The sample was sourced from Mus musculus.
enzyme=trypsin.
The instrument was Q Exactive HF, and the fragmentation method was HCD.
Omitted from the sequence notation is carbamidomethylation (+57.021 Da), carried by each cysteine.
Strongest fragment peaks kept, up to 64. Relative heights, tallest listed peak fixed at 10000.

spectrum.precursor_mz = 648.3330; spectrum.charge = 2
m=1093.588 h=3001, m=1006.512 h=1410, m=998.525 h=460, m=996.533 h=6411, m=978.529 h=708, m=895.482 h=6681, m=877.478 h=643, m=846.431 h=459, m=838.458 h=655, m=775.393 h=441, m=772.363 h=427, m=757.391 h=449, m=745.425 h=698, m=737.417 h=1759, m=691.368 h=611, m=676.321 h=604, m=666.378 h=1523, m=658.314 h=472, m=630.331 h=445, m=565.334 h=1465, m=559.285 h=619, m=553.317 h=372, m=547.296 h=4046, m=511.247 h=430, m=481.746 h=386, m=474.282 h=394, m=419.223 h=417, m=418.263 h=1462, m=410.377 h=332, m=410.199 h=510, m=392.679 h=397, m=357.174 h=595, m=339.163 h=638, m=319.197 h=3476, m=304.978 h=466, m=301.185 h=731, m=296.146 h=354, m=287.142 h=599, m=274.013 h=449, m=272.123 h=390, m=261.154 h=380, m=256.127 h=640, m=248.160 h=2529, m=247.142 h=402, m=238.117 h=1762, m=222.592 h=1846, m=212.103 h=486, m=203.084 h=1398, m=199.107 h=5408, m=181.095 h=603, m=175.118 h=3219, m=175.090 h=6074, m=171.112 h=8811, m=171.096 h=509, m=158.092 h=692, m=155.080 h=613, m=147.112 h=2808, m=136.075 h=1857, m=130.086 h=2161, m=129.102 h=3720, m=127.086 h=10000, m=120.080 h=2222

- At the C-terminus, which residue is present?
  Residue: lysine (K).

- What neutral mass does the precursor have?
  The neutral mass is 1294.651 Da, from (m/z − 1.00728) × 2.

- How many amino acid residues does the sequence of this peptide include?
  13 residues long.

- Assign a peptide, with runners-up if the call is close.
  AMPTGTATFVATK
Reliability: 99%

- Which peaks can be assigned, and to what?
  171.112 [int(VA)] | 895.482 [y(9)] | 996.533 [y(10)] | 175.090 [a(2)] | 199.107 [int(PT)] | 547.296 [y(11)(2+)] | 129.102 [y(1)-H2O] | 319.197 [y(3)] | 1093.588 [y(11)] | 147.112 [y(1)] | 248.160 [y(2)] | 120.080 [imm F] | 130.086 [y(1)-NH3] | 238.117 [int(PTG-H2O)] | 737.417 [y(7)] | 666.378 [y(6)] | 565.334 [y(5)] | 418.263 [y(4)] | 203.084 [b(2)] | 301.185 [y(3)-H2O] | 978.529 [y(10)-H2O] | 838.458 [y(8)] | 877.478 [y(9)-H2O] | 256.127 [int(PTG)] | 181.095 [int(PT-H2O)] | 357.174 [int(PTGT)] | 247.142 [int(FV)]

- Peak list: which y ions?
  y1, y2, y3, y4, y5, y6, y7, y8, y9, y10 and y11.

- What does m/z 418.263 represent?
  m/z: 418.263 | Ion: y(4) | Description: the last 4 residues (VATK), charge 1+

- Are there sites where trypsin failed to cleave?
  Zero missed sites.

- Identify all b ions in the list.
  b2.